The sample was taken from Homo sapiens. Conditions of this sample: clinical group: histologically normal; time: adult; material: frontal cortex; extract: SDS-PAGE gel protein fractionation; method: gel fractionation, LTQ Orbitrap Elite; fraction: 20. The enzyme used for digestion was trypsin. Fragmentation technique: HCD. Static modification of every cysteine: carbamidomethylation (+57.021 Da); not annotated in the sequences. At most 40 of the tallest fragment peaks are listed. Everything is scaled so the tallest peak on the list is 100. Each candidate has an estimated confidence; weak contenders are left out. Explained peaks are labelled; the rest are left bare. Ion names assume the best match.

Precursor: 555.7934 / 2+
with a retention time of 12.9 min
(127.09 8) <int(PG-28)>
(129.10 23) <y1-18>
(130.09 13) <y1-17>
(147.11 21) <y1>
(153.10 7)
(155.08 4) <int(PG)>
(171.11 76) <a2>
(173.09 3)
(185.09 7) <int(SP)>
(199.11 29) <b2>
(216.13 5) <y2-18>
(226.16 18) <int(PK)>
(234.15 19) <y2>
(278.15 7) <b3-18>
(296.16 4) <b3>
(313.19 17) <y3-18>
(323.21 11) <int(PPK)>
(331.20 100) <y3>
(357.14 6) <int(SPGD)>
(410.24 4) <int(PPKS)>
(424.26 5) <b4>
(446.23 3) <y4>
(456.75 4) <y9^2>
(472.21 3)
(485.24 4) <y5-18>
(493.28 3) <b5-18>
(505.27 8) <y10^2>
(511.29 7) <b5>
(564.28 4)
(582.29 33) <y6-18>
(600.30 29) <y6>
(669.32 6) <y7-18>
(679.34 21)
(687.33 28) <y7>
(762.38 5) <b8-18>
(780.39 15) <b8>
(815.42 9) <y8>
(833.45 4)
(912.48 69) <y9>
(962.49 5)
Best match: TPPKSPGDPSK
Conf.: 99%
Other candidates: none found
Modifications: none | Formula: C48H79N13O17 | Precursor error: +0.5 ppm | Protein: Tubulin polymerization-promoting protein (TPPP, O94811) | Location: 14-24 | Neutral mass: 1109.572 Da